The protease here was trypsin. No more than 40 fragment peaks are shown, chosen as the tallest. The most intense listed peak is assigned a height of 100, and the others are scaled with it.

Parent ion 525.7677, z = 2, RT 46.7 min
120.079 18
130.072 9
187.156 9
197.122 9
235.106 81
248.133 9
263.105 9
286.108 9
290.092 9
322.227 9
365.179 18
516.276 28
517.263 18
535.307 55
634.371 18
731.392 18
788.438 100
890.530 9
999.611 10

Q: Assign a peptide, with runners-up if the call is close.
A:
1. DFGPVGIMSK [99%]

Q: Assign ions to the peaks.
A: 120.079 Imm-F, 235.106 a2, 263.105 b2, 365.179 y3, 517.263 parent-NH3++, 535.307 y5, 634.371 y6, 731.392 y7, 788.438 y8

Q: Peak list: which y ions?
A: y3, y5, y6, y7 and y8.

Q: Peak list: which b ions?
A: b2.